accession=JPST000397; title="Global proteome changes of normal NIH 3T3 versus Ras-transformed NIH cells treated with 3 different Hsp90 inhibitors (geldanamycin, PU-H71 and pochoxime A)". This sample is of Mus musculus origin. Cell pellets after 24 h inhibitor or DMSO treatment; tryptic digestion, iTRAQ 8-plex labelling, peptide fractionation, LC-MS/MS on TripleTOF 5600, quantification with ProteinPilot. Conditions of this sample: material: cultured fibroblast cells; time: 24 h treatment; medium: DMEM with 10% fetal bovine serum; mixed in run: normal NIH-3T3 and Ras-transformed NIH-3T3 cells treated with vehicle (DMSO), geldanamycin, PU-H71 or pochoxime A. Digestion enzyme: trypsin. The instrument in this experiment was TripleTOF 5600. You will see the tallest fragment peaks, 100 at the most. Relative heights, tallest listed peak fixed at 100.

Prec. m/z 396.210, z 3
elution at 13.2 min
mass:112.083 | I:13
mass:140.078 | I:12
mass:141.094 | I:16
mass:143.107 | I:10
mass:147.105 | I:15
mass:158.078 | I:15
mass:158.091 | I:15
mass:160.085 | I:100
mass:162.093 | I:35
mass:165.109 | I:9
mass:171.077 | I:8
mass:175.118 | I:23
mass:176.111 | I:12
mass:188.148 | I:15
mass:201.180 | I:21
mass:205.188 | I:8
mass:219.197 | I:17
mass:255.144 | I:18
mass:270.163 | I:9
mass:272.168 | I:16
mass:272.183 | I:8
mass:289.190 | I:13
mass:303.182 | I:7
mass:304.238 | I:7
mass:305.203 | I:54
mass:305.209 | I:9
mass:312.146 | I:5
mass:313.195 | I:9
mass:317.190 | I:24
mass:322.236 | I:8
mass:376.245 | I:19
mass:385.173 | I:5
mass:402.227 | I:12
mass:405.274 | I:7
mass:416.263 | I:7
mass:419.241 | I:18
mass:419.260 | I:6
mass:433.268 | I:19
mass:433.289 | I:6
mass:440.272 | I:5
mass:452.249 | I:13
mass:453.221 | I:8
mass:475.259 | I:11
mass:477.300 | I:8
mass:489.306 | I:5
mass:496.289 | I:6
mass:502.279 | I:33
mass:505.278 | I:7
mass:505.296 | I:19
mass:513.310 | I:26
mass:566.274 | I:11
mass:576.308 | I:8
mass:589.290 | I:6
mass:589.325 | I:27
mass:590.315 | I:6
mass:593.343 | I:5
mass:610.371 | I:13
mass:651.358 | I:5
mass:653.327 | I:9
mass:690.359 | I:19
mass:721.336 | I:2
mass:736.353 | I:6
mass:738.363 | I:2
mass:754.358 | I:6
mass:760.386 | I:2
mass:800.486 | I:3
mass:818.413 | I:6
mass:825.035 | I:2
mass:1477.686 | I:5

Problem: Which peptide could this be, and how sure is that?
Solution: [iTRAQ8plex]-QTSM[Oxidation]FPR, near certain, 99%

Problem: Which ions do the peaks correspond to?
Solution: y4-CH4SO at 502.279, y1 at 175.118, b1 at 433.268, y6-CH4SO at 690.359, y2-NH3 at 255.144, y3 at 419.241, y2 at 272.168, y1-NH3 at 158.091, y4 at 566.274, tag ion at 305.209, a1 at 405.274, y6-H2O at 736.353, y6 at 754.358

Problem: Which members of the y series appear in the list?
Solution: y1, y2, y3, y4 and y6.

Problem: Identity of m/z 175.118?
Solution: The ion y1 accounts for m/z 175.118: the last residue (R), charge 1+.

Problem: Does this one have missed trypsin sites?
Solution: Count: 0.